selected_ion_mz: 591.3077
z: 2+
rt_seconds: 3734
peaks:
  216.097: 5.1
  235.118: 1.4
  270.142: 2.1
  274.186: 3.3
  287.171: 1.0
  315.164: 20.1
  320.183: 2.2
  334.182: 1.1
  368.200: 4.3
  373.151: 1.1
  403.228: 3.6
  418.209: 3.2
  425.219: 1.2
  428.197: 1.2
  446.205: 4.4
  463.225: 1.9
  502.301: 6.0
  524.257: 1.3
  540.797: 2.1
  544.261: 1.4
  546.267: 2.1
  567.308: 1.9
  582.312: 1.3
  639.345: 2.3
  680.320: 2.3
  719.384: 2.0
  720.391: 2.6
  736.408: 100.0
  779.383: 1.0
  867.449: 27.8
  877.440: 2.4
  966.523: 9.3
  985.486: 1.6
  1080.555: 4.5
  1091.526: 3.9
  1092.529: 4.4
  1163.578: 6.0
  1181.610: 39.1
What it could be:
1) TNVMPHVEVR | near certain
PTMs: none
Elemental formula: C50H84N16O15S
Calculated mass: 1180.6023 Da
Precursor mass error: -1.2 ppm
Intensity explained: 86%
Bond coverage: 8 of 9
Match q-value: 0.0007
Protein: Small ribosomal subunit protein uS7 (rpsG, A5FMY4)
Position in protein: 69-78
Taxon: Flavobacterium johnsoniae
Precursor neutral mass: 1180.601 Da
Termini: one end was not made by the enzyme
Fragment matches: 216.097 b2; 235.118 PH internal; 274.186 y2; 287.171 a3; 315.164 b3; 320.183 y5++; 403.228 y3; 418.209 a4; 425.219 y7-H2O++; 428.197 b4-H2O; 446.205 b4; 463.225 PHVE internal; 502.301 y4; 639.345 y5; 680.320 b6; 719.384 y6-NH3; 736.408 y6; 779.383 b7; 867.449 y7; 966.523 y8; 1080.555 y9; 1181.610 prec

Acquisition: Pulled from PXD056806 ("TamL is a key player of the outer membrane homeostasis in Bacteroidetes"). The sample analysed here came from Flavobacterium johnsoniae. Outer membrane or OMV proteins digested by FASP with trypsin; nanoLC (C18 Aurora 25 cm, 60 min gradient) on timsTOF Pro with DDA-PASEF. The sample: medium: CYE medium. The digestion used trypsin. Instrument: timsTOF Pro.